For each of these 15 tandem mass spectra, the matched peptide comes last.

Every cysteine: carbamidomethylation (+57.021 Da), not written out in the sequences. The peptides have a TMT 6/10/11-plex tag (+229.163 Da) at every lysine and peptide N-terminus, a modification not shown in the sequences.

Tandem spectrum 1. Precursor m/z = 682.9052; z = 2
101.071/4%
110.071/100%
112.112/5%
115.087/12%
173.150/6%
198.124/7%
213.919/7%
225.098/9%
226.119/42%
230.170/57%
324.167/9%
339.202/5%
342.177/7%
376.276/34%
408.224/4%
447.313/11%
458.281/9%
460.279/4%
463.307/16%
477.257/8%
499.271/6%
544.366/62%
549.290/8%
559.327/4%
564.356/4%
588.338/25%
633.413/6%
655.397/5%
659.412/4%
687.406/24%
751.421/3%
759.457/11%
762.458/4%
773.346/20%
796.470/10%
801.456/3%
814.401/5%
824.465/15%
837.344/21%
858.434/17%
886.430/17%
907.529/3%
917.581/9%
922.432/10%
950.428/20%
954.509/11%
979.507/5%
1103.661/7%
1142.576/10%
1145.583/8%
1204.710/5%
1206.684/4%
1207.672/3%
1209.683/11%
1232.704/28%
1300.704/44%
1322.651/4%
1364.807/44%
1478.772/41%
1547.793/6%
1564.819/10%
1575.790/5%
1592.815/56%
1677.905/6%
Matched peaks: 230.170 = intact tag | 376.276 = y1 | 458.281 = b2 | 463.307 = y2 | 559.327 = b3 | 564.356 = y3 | 801.456 = b5 | 907.529 = y6 | 1364.807 = precursor
Top hit: LDTLETSK, 0.90
Calculated monoisotopic mass: 1363.7964 Da; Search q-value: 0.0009; From protein: E3 ubiquitin-protein ligase TRIM13 (TRIM13, O60858); Stretches of unproven order: L1-D2, L4-E5

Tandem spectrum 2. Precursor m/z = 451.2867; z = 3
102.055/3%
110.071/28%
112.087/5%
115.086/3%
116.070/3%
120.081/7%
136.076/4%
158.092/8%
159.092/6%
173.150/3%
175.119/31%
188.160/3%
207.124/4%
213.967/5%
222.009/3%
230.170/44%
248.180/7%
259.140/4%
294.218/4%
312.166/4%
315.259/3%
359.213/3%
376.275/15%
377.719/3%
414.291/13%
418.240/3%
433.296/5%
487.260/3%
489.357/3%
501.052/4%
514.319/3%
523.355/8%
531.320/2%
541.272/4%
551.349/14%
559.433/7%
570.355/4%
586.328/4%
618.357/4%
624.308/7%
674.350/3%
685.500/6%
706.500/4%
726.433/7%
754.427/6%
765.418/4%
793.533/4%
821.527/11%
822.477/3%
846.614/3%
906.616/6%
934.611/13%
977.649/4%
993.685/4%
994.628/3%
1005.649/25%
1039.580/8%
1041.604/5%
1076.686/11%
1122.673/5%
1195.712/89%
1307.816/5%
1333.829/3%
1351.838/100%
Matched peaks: 112.087 = imm(R-NH3) | 120.081 = imm(F) | 158.092 = y1-NH3 | 175.119 = y1 | 230.170 = intact tag | 259.140 = y2-NH3 | 294.218 = b1 2+ | 418.240 = y4 | 531.320 = y5 | 559.433 = a1 | 618.357 = y6 | 706.500 = a2 | 765.418 = y7 | 793.533 = a3 | 821.527 = b3 | 906.616 = a4 | 934.611 = b4 | 977.649 = a5 | 1005.649 = b5 | 1076.686 = b6 | 1351.838 = precursor
Top hit: KFSLAATR, 0.99
Calculated monoisotopic mass: 1350.8389 Da; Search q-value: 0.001; From protein: Tropomodulin-2 (TMOD2, Q9NZR1); Stretches of unproven order: none

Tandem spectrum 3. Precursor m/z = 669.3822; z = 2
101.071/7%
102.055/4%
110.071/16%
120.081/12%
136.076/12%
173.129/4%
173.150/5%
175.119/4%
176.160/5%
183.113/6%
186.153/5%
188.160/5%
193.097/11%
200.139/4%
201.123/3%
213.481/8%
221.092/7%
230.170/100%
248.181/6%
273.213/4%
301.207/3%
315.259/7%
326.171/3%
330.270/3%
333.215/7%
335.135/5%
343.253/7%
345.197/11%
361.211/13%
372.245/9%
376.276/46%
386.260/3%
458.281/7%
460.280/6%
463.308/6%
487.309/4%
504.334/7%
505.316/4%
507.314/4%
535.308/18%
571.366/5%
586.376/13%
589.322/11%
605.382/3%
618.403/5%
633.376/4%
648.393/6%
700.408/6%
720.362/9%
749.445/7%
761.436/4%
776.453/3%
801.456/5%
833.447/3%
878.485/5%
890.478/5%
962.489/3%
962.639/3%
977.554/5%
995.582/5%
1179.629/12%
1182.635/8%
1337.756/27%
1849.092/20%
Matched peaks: 102.055 = imm(E) | 230.170 = intact tag | 333.215 = a1 | 361.211 = b1 | 376.276 = y1 | 460.280 = b2 | 487.309 = y2-H2O | 505.316 = y2 | 589.322 = b3 | 618.403 = y3 | 720.362 = b4 | 749.445 = y4 | 833.447 = b5 | 878.485 = y5 | 962.489 = b6 | 977.554 = y6 | 1337.756 = precursor
Top hit: MVEMLEK, 0.99
Calculated monoisotopic mass: 1336.7500 Da; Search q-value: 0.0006; From protein: p21-activated protein kinase-interacting protein 1 (PAK1IP1, Q9NWT1); Stretches of unproven order: none

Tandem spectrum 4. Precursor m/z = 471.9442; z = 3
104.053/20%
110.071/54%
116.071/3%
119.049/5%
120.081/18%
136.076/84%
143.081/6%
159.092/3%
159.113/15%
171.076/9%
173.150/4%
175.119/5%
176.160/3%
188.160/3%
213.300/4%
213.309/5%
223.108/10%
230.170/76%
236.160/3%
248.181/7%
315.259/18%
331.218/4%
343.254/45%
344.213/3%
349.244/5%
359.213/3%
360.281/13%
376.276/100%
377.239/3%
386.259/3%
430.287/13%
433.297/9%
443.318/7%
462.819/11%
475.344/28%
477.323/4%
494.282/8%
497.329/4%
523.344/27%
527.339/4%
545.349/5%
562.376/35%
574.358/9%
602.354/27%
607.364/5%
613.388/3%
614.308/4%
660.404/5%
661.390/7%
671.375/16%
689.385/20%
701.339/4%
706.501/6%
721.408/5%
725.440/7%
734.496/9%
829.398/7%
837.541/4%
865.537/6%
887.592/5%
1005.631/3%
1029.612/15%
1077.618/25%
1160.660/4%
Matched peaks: 104.053 = imm(M) | 136.076 = imm(Y) | 230.170 = intact tag | 315.259 = a1 | 343.254 = b1 | 376.276 = y1 | 443.318 = a2 | 475.344 = y2 | 545.349 = y3-NH3 | 562.376 = y3 | 574.358 = a3 | 602.354 = b3 | 661.390 = a4 | 671.375 = b4-H2O | 689.385 = b4 | 725.440 = y4
Top hit: IQMSYSVK, 0.99
Calculated monoisotopic mass: 1412.8103 Da; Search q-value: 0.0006; From protein: Transmembrane 9 superfamily member 3 (TM9SF3, Q9HD45); Stretches of unproven order: Q2-M3

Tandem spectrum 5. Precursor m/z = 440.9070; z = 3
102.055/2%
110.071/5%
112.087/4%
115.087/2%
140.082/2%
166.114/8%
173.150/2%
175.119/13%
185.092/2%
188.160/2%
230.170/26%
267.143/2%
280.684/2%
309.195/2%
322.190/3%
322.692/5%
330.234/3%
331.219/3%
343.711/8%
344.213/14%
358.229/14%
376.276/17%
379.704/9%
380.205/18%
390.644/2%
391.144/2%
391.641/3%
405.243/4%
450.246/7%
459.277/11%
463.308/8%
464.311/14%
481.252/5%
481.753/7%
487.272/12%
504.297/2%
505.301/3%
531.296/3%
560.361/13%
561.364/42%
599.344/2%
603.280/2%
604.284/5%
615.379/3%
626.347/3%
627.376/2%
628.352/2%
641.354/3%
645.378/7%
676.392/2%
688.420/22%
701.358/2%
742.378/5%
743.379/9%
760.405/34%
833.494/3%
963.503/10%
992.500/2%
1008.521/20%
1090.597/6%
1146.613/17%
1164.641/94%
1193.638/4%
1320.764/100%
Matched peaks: 102.055 = imm(E) | 112.087 = imm(R-NH3) | 166.114 = y2 2+ | 175.119 = y1 | 230.170 = intact tag | 267.143 = y4 2+ | 331.219 = b1 | 459.277 = b2
Top hit: TQISESDRR, 0.90
Calculated monoisotopic mass: 1319.6996 Da; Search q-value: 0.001; From protein: UNC93-like protein MFSD11 (MFSD11, O43934); Stretches of unproven order: I3-E5, S6-D7

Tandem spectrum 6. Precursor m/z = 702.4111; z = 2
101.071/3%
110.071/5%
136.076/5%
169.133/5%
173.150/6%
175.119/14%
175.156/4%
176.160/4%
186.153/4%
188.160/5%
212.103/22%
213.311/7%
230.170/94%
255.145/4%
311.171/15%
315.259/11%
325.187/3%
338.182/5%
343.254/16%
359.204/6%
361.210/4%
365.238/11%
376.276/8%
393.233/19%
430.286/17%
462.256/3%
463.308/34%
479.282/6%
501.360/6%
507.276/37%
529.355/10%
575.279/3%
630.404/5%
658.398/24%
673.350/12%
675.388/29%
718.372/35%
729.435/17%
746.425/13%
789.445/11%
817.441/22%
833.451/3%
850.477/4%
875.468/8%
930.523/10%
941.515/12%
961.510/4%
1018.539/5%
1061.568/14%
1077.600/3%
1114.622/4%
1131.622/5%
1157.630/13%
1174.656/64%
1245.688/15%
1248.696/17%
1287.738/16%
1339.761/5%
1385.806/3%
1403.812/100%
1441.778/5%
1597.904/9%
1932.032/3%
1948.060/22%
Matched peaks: 230.170 = intact tag | 315.259 = a1 | 343.254 = b1 | 376.276 = y1 | 430.286 = b2 | 463.308 = y2 | 501.360 = a3 | 529.355 = b3 | 630.404 = a4 | 658.398 = b4 | 675.388 = y4 | 729.435 = b5 | 746.425 = y5 | 875.468 = y6 | 941.515 = b7 | 1061.568 = y8 | 1403.812 = precursor
Top hit: LSVEAPDSK, 0.99
Calculated monoisotopic mass: 1402.8073 Da; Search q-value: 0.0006; From protein: V-set and immunoglobulin domain-containing protein 10-like (VSIG10L, Q86VR7); Stretches of unproven order: P6-D7

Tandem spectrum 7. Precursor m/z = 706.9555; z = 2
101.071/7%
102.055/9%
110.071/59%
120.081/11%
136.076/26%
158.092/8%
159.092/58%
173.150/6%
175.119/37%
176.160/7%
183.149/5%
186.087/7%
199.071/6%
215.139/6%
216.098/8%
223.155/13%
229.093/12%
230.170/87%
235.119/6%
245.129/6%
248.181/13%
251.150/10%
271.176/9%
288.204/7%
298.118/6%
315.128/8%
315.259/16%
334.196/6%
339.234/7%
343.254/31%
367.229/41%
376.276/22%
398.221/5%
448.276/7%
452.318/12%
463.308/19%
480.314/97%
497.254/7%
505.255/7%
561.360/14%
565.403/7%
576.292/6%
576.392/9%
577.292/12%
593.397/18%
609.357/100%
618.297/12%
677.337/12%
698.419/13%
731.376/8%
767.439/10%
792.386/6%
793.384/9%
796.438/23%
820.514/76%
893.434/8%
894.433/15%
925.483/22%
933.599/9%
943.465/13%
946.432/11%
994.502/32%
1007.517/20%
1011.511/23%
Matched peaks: 110.071 = imm(H) | 120.081 = imm(F) | 230.170 = intact tag | 315.259 = a1 | 343.254 = b1 | 376.276 = y1 | 452.318 = a2 | 463.308 = y2 | 480.314 = b2 | 565.403 = a3 | 576.392 = y3 | 593.397 = b3 | 820.514 = y5 | 933.599 = y6
Top hit: IHIPFISK, 0.99
Calculated monoisotopic mass: 1411.8957 Da; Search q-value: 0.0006; From protein: COP9 signalosome complex subunit 2 (COPS2, P61201); Stretches of unproven order: P4-F5

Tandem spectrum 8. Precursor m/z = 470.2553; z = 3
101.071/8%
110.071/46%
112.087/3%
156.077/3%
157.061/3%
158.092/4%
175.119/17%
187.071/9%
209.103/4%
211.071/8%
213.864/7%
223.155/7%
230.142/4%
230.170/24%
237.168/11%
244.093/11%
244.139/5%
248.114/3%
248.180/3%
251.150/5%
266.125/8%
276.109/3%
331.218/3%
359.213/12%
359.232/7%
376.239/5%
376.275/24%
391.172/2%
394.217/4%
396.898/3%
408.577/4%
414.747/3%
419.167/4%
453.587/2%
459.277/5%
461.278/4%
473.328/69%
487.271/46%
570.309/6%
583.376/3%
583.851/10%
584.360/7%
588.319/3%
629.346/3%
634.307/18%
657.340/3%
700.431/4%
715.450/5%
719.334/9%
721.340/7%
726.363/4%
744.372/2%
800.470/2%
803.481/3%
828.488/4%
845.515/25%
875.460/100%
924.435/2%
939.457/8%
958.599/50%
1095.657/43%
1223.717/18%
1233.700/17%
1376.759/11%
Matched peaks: 101.071 = imm(Q) | 230.170 = intact tag | 237.168 = y2 2+ | 331.218 = a1 | 359.213 = b1 | 376.275 = y1 | 459.277 = a2 | 473.328 = y2 | 487.271 = b2 | 570.309 = b3-CH4SO | 583.376 = y3-H2O | 584.360 = y3-NH3 | 634.307 = b3 | 657.340 = b4-CH4SO | 721.340 = b4 | 744.372 = b5-CH4SO
Top hit: EQM(ox)SSQPK, 0.99
Calculated monoisotopic mass: 1407.7434 Da; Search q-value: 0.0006; From protein: Anamorsin (CIAPIN1, Q6FI81); Stretches of unproven order: S5-Q6

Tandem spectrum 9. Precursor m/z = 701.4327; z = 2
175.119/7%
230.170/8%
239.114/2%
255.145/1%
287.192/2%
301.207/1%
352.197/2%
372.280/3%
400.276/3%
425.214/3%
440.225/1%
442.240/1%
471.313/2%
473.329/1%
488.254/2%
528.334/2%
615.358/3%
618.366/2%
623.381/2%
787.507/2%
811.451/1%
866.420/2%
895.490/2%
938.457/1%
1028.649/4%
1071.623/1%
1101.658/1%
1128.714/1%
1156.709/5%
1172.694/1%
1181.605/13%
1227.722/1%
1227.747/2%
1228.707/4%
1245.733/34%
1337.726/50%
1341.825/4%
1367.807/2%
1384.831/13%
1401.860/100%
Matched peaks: 175.119 = y1 | 230.170 = intact tag | 301.207 = b1 | 615.358 = y5 | 787.507 = b3 | 1028.649 = b5 | 1101.658 = y7 | 1128.714 = a6 | 1156.709 = b6 | 1227.747 = b7 | 1401.860 = precursor
Top hit: AKELQQAR, 0.90
Calculated monoisotopic mass: 1400.8505 Da; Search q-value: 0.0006; From protein: Coatomer subunit delta (ARCN1, P48444); Stretches of unproven order: K2-E3, L4-Q5

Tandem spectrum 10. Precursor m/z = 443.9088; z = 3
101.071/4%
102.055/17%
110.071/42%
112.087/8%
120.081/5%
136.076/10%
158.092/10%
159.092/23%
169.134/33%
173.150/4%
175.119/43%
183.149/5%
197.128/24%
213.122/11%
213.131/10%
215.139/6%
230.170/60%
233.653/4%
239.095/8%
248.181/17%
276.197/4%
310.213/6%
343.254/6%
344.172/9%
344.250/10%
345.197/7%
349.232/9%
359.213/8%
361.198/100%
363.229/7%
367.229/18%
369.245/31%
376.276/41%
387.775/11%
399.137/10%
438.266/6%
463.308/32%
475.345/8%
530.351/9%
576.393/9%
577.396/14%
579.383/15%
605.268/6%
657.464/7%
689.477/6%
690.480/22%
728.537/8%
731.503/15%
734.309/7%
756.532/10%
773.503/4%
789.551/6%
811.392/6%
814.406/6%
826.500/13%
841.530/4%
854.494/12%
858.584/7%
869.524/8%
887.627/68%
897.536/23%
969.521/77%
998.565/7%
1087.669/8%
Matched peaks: 102.055 = imm(E) | 112.087 = imm(R-NH3) | 158.092 = y1-NH3 | 159.092 = imm(W) | 175.119 = y1 | 230.170 = intact tag | 233.653 = b2-NH3 2+ | 344.172 = y2-NH3 | 361.198 = y2 | 363.229 = b4 2+ | 579.383 = b3-NH3 | 605.268 = y4 | 734.309 = y5 | 826.500 = a5 | 854.494 = b5 | 969.521 = b6
Top hit: RPLEEDWR, 0.99
Calculated monoisotopic mass: 1328.7040 Da; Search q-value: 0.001; From protein: RNA-binding protein 12B (RBM12B, Q8IXT5); Stretches of unproven order: R1-L3

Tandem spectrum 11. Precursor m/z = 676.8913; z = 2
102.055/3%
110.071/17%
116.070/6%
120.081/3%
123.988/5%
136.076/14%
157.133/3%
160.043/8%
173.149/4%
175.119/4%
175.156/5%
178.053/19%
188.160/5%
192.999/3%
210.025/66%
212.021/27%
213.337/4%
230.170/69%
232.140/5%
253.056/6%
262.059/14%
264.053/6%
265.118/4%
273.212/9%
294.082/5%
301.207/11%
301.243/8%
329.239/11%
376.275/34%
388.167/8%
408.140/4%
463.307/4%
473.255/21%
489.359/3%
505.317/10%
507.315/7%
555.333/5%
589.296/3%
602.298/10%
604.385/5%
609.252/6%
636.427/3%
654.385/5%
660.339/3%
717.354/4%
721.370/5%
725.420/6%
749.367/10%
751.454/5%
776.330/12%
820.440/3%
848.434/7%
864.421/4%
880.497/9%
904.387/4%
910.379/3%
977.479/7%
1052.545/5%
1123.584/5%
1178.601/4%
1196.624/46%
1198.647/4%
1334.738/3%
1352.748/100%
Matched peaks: 120.081 = imm(F) | 230.170 = intact tag | 273.212 = a1 | 301.207 = b1 | 376.275 = y1 | 489.359 = y2 | 589.296 = b3 | 636.427 = y3 | 717.354 = b4 | 864.421 = b5
Top hit: ACQQFLK, 0.90
Calculated monoisotopic mass: 1351.7688 Da; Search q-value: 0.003; From protein: C-X-C motif chemokine 17 (CXCL17, Q6UXB2); Stretches of unproven order: C2-Q3

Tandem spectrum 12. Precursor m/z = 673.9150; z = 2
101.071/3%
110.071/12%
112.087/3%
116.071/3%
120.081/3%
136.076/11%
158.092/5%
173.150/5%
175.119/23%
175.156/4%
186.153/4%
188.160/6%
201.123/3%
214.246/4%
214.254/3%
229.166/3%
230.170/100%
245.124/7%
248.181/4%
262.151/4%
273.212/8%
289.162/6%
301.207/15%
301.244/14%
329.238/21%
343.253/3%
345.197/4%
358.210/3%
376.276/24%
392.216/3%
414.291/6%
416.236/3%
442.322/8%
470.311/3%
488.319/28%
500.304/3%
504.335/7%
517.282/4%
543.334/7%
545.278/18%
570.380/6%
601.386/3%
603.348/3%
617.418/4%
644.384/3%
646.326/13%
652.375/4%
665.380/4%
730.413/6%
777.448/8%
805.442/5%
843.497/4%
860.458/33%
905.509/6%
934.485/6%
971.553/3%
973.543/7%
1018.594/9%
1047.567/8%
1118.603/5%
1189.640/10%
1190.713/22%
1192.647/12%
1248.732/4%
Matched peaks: 101.071 = imm(Q) | 230.170 = intact tag | 301.244 = a1 | 329.238 = b1 | 376.276 = y1 | 442.322 = b2 | 504.335 = y2 | 570.380 = b3 | 617.418 = y3 | 730.413 = b4 | 777.448 = y4 | 843.497 = b5 | 905.509 = y5 | 971.553 = b6 | 1018.594 = y6
Top hit: VIQCLQK, 0.99
Calculated monoisotopic mass: 1345.8157 Da; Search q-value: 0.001; From protein: AFG1-like ATPase (AFG1L, Q8WV93); Stretches of unproven order: none

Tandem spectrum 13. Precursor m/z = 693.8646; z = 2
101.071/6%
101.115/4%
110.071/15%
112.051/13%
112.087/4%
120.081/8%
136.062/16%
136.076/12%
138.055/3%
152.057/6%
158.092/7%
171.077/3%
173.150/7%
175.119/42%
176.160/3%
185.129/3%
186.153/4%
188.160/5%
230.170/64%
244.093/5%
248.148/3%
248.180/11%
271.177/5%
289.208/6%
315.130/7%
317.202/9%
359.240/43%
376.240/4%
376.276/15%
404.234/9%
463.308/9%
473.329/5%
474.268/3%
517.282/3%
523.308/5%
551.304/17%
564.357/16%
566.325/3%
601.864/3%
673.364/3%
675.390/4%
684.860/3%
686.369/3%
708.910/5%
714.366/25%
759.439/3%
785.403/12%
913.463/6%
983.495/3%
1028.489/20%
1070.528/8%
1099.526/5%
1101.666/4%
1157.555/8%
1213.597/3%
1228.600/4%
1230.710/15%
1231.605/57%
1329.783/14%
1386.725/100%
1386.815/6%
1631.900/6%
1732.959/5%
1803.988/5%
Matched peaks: 101.071 = imm(Q) | 112.087 = imm(R-NH3) | 120.081 = imm(F) | 136.076 = imm(Y) | 158.092 = y1-NH3 | 175.119 = y1 | 230.170 = intact tag | 271.177 = y2-NH3 | 289.208 = a1 | 315.130 = int AQD | 317.202 = b1 | 359.240 = y3 | 376.240 = a2 | 404.234 = b2 | 474.268 = y4 | 523.308 = a3 | 551.304 = b3 | 673.364 = y6 | 684.860 = precursor-H2O 2+ | 686.369 = a4 | 714.366 = b4 | 785.403 = b5 | 913.463 = b6 | 983.495 = y8 | 1028.489 = b7 | 1070.528 = y9 | 1099.526 = b8 | 1386.725 = precursor
Top hit: SSFYAQDALR, 0.99
Calculated monoisotopic mass: 1385.7142 Da; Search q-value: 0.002; From protein: Polyunsaturated fatty acid lipoxygenase ALOX15 (ALOX15, P16050); Stretches of unproven order: none

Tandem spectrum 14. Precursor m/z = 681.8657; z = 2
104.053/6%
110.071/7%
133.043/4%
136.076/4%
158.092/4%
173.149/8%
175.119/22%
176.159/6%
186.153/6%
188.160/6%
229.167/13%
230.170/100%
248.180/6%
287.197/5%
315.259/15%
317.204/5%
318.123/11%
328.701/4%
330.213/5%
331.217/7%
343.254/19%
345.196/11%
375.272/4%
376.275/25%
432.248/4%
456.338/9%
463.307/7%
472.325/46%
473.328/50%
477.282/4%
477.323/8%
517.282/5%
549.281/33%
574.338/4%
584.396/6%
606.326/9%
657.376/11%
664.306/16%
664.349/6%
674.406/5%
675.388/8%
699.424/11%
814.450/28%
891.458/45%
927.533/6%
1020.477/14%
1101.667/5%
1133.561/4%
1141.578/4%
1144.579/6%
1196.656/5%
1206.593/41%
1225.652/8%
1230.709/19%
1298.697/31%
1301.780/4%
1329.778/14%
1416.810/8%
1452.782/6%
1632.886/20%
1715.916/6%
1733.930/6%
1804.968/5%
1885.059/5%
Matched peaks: 133.043 = imm(C(cam)) | 158.092 = y1-NH3 | 175.119 = y1 | 230.170 = intact tag | 315.259 = a1 | 318.123 = y2-NH3 | 343.254 = b1 | 456.338 = b2 | 549.281 = y4 | 584.396 = b3 | 664.306 = y5 | 699.424 = b4 | 814.450 = b5 | 927.533 = b6 | 1020.477 = y8
Top hit: ILQDDLTCR, 0.99
Calculated monoisotopic mass: 1361.7176 Da; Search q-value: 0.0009; From protein: Prolow-density lipoprotein receptor-related protein 1 (LRP1, Q07954); Stretches of unproven order: T7-C8

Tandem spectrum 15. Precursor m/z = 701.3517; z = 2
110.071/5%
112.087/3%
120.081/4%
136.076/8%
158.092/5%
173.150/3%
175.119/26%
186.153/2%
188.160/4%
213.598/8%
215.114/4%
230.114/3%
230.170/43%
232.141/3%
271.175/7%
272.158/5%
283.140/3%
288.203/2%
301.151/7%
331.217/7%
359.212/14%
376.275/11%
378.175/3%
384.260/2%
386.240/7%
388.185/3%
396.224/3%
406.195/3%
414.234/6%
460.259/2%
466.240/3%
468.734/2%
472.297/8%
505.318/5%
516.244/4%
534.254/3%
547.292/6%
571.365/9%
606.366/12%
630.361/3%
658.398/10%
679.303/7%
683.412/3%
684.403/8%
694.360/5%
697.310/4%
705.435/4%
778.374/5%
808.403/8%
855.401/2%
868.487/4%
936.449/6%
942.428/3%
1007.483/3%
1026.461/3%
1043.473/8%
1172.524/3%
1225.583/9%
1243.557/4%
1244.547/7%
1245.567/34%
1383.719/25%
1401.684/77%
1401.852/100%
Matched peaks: 112.087 = imm(R-NH3) | 120.081 = imm(F) | 136.076 = imm(Y) | 158.092 = y1-NH3 | 175.119 = y1 | 215.114 = y2-NH3 | 230.170 = intact tag | 232.141 = y2 | 331.217 = a1 | 359.212 = b1 | 378.175 = y3-NH3 | 460.259 = b2 | 466.240 = y4 | 547.292 = b3 | 694.360 = b4 | 808.403 = b5 | 855.401 = y7 | 936.449 = b6 | 1026.461 = y9-NH3
Top hit: ETSFNQAYGR, 0.99
Calculated monoisotopic mass: 1400.6887 Da; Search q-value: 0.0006; From protein: Serine/threonine-protein kinase mTOR (MTOR, P42345); Stretches of unproven order: A7-Y8

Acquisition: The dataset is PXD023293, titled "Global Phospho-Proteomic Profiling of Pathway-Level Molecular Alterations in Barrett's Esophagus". This one is from Homo sapiens. Cleavage enzyme: trypsin. Acquisition was done on Q Exactive HF-X. Processing: isotope clusters collapsed and converted to charge 1; other peaks left as measured.